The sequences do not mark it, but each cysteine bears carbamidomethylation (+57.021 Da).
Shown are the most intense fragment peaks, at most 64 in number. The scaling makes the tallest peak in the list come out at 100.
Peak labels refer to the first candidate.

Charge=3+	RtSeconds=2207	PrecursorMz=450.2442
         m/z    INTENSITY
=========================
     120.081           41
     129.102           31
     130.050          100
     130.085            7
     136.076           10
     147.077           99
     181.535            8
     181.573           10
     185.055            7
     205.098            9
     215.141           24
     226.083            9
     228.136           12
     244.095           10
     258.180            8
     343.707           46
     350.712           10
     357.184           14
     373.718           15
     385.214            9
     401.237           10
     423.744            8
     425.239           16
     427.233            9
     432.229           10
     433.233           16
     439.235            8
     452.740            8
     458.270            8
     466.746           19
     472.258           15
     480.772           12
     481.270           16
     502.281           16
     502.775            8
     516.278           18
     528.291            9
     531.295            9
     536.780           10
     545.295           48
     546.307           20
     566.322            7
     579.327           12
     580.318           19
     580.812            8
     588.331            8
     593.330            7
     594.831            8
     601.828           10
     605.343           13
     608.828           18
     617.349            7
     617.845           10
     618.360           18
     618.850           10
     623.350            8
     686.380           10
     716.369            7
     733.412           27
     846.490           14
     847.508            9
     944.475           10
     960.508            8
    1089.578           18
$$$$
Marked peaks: 120.081: F immonium, 129.102: b2²⁺, 130.050: y1-NH3, 147.077: y1, 226.083: internal NE-H2O, 228.136: internal LN, 244.095: internal NE, 423.744: b8²⁺, 458.270: b5, 472.258: b9-NH3²⁺, 480.772: b9²⁺, 536.780: b10-NH3²⁺, 545.295: b10²⁺, 601.828: b11²⁺, 605.343: b6, 716.369: b7-NH3, 733.412: b7, 846.490: b8, 960.508: b9, 1089.578: b10
Call: KKGGSFQLNELQ (0.99)
Calculated mass: 1347.7147 Da
Intensity explained: 48%
Backbone bonds with an ion: 8 of 11
Precursor neutral mass: 1347.711 Da
Order not shown by the fragments: G3-S5

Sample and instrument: The sample was prepared from Homo sapiens. Endogenous (native) tear fluid peptides were profiled to characterise circulating O-glycopeptides and how O-glycan proximity affects proteolytic cleavage. Tear fluid from two individual donors and one pooled sample was analysed label-free without enzymatic digestion. The peptides were measured without protease digestion. Note that the data were acquired on Orbitrap Eclipse with HCD fragmentation.